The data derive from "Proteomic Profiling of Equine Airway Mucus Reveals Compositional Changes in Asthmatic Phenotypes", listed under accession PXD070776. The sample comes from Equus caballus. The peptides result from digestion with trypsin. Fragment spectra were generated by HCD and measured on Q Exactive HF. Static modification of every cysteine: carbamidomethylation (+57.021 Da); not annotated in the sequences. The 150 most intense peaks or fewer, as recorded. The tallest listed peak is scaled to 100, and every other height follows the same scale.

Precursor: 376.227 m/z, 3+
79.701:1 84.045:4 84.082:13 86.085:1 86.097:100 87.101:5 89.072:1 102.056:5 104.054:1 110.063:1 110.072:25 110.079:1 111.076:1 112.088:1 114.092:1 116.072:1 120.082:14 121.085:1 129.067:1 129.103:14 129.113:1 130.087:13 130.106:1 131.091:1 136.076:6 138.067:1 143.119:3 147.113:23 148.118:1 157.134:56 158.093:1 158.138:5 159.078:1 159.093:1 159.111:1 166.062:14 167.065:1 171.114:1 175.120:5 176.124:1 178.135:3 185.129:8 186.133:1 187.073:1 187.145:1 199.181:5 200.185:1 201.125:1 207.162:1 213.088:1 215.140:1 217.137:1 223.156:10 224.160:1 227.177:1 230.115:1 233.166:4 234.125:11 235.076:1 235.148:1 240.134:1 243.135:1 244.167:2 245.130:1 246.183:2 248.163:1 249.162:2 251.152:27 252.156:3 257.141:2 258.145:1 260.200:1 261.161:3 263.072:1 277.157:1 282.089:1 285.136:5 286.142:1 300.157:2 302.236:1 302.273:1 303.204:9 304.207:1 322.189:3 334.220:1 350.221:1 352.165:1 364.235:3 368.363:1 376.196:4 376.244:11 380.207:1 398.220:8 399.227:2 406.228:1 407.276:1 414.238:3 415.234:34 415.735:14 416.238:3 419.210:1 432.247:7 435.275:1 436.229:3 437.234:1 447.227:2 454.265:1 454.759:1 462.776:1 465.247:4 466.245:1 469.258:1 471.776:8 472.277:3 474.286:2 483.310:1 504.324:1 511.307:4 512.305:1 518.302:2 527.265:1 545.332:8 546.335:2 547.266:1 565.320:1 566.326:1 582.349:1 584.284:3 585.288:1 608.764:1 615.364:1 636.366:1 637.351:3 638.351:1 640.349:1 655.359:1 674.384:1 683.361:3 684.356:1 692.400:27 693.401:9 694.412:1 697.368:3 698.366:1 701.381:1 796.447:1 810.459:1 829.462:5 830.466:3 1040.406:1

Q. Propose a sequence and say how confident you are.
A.
* AILHFIEGVK	0.99

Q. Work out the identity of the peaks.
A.
147.113 y(1) +K
246.183 y(2) +V
303.204 y(3) +G
432.247 y(4) +E
545.332 y(5) +I
692.400 y(6) +F
829.462 y(7) +H
415.234 y(7)²⁺
277.157 y(7)³⁺
471.776 y(8)²⁺ +L
185.129 b(2) +AI
435.275 b(4) +LH
129.103 y(1)-H2O
130.087 y(1)-NH3
414.238 y(4)-H2O
674.384 y(6)-H2O
406.228 y(7)-H2O²⁺
157.134 a(2)
407.276 a(4)
159.078 internal EG-CO
187.073 internal EG
199.181 internal IL-CO
215.140 internal IE-CO
223.156 internal LH-CO
227.177 internal IL
233.166 internal FI-CO
243.135 internal IE
251.152 internal LH
257.141 internal HF-CO
261.161 internal FI
285.136 internal HF
286.142 internal EGV
300.157 internal IEG
364.235 internal ILH
398.220 internal LHF
399.227 internal IEGV
447.227 internal FIEG
511.307 internal ILHF
527.265 internal HFIE
84.045 imm(E-H2O)
84.082 imm(K-NH3)
86.097 imm(L/I)
102.056 imm(E)
110.072 imm(H)
120.082 imm(F)
87.101 imm(L/I)+i
111.076 imm(H)+i
121.085 imm(F)+i
130.106 y(1)-H2O+i
131.091 y(1)-NH3+i
148.118 y(1)+i
158.138 a(2)+i
186.133 b(2)+i
200.185 internal IL-CO+i
224.160 internal LH-CO+i
252.156 internal LH+i
304.207 y(3)+i
415.735 y(7)²⁺+i
416.238 y(7)²⁺+2i
472.277 y(8)²⁺+i
546.335 y(5)+i
693.401 y(6)+i
830.466 y(7)+i